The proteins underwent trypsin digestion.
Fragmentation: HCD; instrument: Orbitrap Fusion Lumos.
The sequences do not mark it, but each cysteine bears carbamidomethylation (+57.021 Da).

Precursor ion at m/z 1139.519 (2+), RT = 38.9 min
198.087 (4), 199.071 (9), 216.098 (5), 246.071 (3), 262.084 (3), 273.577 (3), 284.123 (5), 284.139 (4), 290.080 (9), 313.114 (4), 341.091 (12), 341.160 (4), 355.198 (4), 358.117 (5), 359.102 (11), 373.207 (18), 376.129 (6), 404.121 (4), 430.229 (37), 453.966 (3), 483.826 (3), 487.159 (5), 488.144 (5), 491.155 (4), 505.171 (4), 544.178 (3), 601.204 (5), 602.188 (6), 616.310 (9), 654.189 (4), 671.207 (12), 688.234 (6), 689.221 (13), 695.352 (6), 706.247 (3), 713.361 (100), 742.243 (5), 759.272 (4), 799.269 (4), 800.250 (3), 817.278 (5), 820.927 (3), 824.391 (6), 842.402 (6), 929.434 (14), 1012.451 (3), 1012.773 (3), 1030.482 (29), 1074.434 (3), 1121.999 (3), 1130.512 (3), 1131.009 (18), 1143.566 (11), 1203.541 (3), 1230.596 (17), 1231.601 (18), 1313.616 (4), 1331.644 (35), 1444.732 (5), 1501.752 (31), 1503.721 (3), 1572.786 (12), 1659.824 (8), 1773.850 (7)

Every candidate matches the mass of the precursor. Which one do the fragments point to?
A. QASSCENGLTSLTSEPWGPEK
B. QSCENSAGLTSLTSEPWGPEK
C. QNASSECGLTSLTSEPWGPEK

Choice B, QSCENSAGLTSLTSEPWGPEK.

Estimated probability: 0.99
Fragment assignments:
* 198.087 = b2-H2O
* 199.071 = b2-NH3
* 216.098 = b2
* 262.084 = internal-CE-CO
* 284.123 = internal-GPE
* 284.139 = internal-PW
* 290.080 = internal-CE
* 341.160 = internal-PWG
* 355.198 = y3-H2O
* 358.117 = b3-H2O
* 359.102 = b3-NH3
* 373.207 = y3
* 376.129 = b3
* 404.121 = internal-CEN
* 430.229 = y4
* 487.159 = b4-H2O
* 488.144 = b4-NH3
* 491.155 = internal-SCEN
* 505.171 = b4
* 601.204 = b5-H2O
* 602.188 = b5-NH3
* 616.310 = y5
* 688.234 = b6-H2O
* 689.221 = b6-NH3
* 695.352 = y6-H2O
* 706.247 = b6
* 713.361 = y6
* 759.272 = b7-H2O
* 817.278 = b8-NH3
* 824.391 = y7-H2O
* 842.402 = y7
* 929.434 = y8
* 1030.482 = y9
* 1130.512 = precursor-H2O^2
* 1131.009 = precursor-NH3^2
* 1143.566 = y10
* 1230.596 = y11
* 1231.601 = y11 iso1
* 1331.644 = y12
* 1444.732 = y13
* 1501.752 = y14
* 1572.786 = y15
* 1659.824 = y16
* 1773.850 = y17